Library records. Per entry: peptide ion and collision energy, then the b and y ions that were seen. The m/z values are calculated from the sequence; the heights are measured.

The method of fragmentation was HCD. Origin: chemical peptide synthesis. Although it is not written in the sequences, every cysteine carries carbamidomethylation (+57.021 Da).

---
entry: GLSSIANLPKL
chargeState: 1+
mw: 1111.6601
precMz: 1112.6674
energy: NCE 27
mass_to_charge: [260.1969,345.1768,357.2496,458.2609,470.3337,529.2980,584.3766,643.3409,655.4138,756.4250,768.4978,942.5618,981.5728]
RelativeIntensity: [0.030,0.030,0.390,0.050,0.210,0.050,0.210,0.240,0.290,1.000,0.050,0.080,0.040]
label: ["y2","b4","y3","b5","y4","b6","y5","b7","y6","b8","y7","y9","b10"]

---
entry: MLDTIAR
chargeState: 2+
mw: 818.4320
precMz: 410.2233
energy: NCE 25
mass_to_charge: [175.1190,245.1318,246.1561,359.2401,360.1588,460.2878,575.3148,688.3988]
RelativeIntensity: [0.030,0.140,0.030,0.040,0.030,0.190,1.000,0.380]
label: ["y1","b2","y2","y3","b3","y4","y5","y6"]

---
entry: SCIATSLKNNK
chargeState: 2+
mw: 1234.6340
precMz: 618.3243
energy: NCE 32
mass_to_charge: [147.1128,248.0699,261.1557,361.1540,375.1987,402.7323,432.1911,438.2509,494.7929,503.2936,574.8082,616.3777,620.2708,703.4097,804.4574,875.4945,975.4928,988.5786,1089.5358]
RelativeIntensity: [0.120,1.000,0.050,0.270,0.150,0.030,0.090,0.040,0.110,0.120,0.080,0.070,0.020,0.220,0.310,0.620,0.020,0.300,0.020]
label: ["y1","b2","y2","b3","y3","y7++","b4","y8++","y9++","y4","y10++","y5","b6","y6","y7","y8","b9","y9","b10"]

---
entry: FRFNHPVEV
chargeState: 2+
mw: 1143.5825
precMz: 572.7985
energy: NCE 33
mass_to_charge: [118.0863,247.1288,304.1768,346.1973,351.6772,400.2036,443.2500,449.7378,514.2590,565.2881,702.3470,898.4683,1027.5109]
RelativeIntensity: [0.010,0.040,0.020,0.010,0.250,0.140,0.110,0.210,0.190,0.100,1.000,0.030,0.010]
label: ["y1","y2","b2","y3","b5++","b6++","y4","b7++","b8++","b4","b5","b7","b8"]

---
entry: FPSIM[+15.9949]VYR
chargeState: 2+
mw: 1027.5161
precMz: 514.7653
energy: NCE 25
mass_to_charge: [175.1190,245.1284,332.1605,338.1823,392.7047,437.2507,441.2311,584.2861,697.3702,784.4022,881.4550]
RelativeIntensity: [0.020,0.100,0.030,0.020,0.030,0.030,1.000,0.080,0.040,0.210,0.060]
label: ["y1","b2","b3","y2","y6++","y3","y7++","y4","y5","y6","y7"]

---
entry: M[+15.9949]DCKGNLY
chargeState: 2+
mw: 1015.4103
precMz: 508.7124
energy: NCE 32
mass_to_charge: [182.0812,263.0696,295.1652,361.6335,418.1755,423.1003,551.1953,594.3246,608.2167,722.2596,754.3552,835.3437,869.3822]
RelativeIntensity: [1.000,0.140,0.220,0.140,0.040,0.170,0.050,0.070,0.080,0.820,0.130,0.220,0.090]
label: ["y1","b2","y2","b6++","b7++","b3","b4","y5","b5","b6","y6","b7","y7"]

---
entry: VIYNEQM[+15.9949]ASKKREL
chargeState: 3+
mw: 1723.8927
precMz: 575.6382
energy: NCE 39
mass_to_charge: [132.1019,213.1598,380.7374,416.2560,417.2456,489.7737,490.2660,553.8030,618.3243,619.3086,673.4355,675.3457,756.8774,760.4676,813.4194,831.5047,978.5401,1106.5986,1235.6412,1349.6842]
RelativeIntensity: [0.023,1.000,0.034,0.046,0.563,0.103,0.057,0.161,0.287,0.046,0.299,0.448,0.598,0.644,0.057,0.816,0.253,0.149,0.103,0.023]
label: ["y1","b2","y6++","y7++","y3","y8++","b4","y9++","y10++","b5","y5","y11++","y12++","y6","y13++","y7","y8","y9","y10","y11"]

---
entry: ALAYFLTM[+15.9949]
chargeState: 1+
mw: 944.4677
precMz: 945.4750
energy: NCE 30
mass_to_charge: [166.0532,185.1284,256.1656,267.1009,380.1850,419.2289,527.2534,566.2973]
RelativeIntensity: [0.300,0.210,0.710,1.000,0.310,0.280,0.170,0.290]
label: ["y1","b2","b3","y2","y3","b4","y4","b5"]